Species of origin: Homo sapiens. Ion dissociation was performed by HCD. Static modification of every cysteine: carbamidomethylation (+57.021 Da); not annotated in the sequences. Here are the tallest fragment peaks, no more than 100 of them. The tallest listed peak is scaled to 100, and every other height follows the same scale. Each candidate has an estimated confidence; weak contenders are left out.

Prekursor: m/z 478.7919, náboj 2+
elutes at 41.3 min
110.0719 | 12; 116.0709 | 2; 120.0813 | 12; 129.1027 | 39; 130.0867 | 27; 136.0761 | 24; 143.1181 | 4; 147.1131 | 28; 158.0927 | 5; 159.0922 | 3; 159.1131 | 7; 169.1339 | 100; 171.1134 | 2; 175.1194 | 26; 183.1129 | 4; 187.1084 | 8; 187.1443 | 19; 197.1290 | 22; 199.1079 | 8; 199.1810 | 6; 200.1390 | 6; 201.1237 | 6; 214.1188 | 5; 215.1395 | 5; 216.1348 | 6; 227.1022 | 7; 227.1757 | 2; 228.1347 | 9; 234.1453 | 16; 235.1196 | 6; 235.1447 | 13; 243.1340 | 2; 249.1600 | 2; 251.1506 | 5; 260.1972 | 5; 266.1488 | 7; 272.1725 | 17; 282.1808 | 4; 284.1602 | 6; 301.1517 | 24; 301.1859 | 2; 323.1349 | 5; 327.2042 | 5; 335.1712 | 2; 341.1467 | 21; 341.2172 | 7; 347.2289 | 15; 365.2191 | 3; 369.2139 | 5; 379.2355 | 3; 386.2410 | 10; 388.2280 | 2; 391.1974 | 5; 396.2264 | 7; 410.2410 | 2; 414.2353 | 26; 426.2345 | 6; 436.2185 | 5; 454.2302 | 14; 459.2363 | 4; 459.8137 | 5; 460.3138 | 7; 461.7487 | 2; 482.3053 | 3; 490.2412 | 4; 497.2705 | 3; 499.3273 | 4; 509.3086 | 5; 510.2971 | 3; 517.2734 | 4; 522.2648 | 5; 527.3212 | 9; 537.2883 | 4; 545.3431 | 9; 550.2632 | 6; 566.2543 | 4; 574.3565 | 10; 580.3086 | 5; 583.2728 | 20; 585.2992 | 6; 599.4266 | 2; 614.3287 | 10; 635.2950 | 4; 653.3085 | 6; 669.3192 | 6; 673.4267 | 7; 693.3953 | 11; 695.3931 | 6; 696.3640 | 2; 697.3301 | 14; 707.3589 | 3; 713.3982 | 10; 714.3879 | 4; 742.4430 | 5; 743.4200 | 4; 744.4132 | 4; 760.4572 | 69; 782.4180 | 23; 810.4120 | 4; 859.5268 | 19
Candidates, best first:
1. PVSVNLLSK | high, 99%
Monoisotopic mass: 955.5702 Da; Mass error: -1.0 ppm; Intensity explained: 46%; Bond coverage: 8 of 8; Neutral mass: 955.569 Da; Order taken from the database: none
Peak annotations:
- a(2), 169.1339
- y(7), 760.4572
- y(1)-H2O, 129.1027
- y(1), 147.1131
- y(1)-NH3, 130.0867
- SVNL internal, 414.2353
- SVN internal, 301.1517
- b(2), 197.1290
- y(8), 859.5268
- y(2), 234.1453
- y(3), 347.2289
- y(5), 574.3565
- b(3)-H2O, 266.1488
- y(4), 460.3138
- NLL internal, 341.2172
- y(6), 673.4267
- b(3), 284.1602
- y(2)-H2O, 216.1348
- y(7)-H2O, 742.4430
- VNL internal, 327.2042
- b(4)-H2O, 365.2191
- b(5), 497.2705